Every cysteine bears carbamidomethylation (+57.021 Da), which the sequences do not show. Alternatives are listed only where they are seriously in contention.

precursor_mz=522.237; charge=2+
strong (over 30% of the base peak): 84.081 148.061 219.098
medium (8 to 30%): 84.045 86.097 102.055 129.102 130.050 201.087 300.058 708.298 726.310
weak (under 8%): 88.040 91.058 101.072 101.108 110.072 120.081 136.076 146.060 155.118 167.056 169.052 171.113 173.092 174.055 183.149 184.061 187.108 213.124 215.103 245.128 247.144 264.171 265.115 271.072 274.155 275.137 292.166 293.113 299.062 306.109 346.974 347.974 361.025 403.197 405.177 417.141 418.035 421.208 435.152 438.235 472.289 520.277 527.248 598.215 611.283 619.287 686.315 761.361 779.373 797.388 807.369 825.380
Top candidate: KYEW(kyn)DVAE
Confidence: 0.90
Not ruled out: none close
Molecular formula: C47H66N10O17
Monoisotopic mass: 1042.4607 Da
Share of listed intensity explained: 69%
Backbone bonds with an ion: 6 of 7
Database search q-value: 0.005
Protein match: Elongation factor 2 (EEF2, P13639)
Residues: 638-645
Organism: Homo sapiens
Neutral mass: 1042.459 Da
Order not fixed by the main ion series: K1-Y2
Assignments: imm E-H2O (84.045); imm K-NH3 (84.081); imm D (88.040); a1 (101.108); imm E (102.055); y1-H2O (130.050); imm Y (136.076); y1 (148.061); internal VA (171.113); internal DV-CO (187.108); y2-H2O (201.087); internal DV (215.103); y2 (219.098); a2 (264.171); b2-H2O (274.155); b2-NH3 (275.137); b2 (292.166); internal YE (293.113); internal W(kyn)D (306.109); b3-H2O (403.197); internal W(kyn)DV (405.177); internal EW(kyn)D-H2O (417.141); b3 (421.208); internal EW(kyn)D (435.152); internal YEW(kyn)D (598.215); b4 (611.283); b5-H2O (708.298); b5 (726.310); a6 (797.388); b6-H2O (807.369); b6 (825.380)

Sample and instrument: The material is from Homo sapiens. The study maps phosphorylation sites on recombinant human Sgk3 kinase purified from two expression hosts, insect Sf9 cells and human HEK 293T cells, to check stimulation loop, turn motif and hydrophobic motif phosphorylation. Each purified protein was digested with GluC and analysed by LC-MS/MS. Sample details: strain: HEK 293T cells (expression host); material: purified recombinant Sgk3 protein; extract: GluC digest. Digestion of the proteins employed Glu-C. The data come from Q Exactive. These are deconvoluted peaks, so an ion of higher charge, the precursor included, can appear at its 1+ m/z.